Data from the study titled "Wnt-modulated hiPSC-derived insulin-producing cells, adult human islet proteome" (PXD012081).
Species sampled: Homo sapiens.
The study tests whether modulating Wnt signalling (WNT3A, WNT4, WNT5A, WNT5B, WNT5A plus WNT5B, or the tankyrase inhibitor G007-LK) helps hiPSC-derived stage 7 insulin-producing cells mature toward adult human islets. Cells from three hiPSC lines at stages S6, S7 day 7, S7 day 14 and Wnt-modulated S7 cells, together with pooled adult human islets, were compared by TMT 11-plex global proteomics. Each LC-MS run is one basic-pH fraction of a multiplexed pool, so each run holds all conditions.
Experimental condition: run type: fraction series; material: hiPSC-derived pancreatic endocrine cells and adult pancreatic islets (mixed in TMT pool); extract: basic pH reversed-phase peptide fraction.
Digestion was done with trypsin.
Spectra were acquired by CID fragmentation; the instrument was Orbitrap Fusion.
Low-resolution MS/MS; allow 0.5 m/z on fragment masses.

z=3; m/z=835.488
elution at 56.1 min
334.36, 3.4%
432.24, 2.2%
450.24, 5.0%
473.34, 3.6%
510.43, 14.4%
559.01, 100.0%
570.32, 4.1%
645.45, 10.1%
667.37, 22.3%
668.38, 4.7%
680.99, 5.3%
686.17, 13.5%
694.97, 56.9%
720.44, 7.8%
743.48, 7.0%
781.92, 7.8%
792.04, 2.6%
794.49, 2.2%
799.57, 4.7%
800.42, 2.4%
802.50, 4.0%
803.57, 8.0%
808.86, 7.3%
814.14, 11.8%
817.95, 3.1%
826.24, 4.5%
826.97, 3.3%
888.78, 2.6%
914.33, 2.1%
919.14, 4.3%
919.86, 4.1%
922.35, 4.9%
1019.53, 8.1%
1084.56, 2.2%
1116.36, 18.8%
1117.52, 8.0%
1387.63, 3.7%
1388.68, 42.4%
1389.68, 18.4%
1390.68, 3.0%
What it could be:
1. [TMT6plex]-NK[TMT6plex]PGPYSSVPPPSAPPPK[TMT6plex] - 90%
Theoretical neutral mass: 2503.4407 Da | Bonds covered: 7 of 17 | Residues whose order the peaks leave open: N1-S8, P12-A14, P17-K18
Explained peaks:
y4^2	334.36
y2	473.34
y8^2	510.43
y9^2	559.01
y3	570.32
b8^2	645.45
y4	667.37
y4 M+1	668.38
b9^2	694.97
y5-H2O	720.44
b10^2	743.48
b11^2	792.04
y7	922.35
y8	1019.53
y9	1116.36
y9 M+1	1117.52
b9	1388.68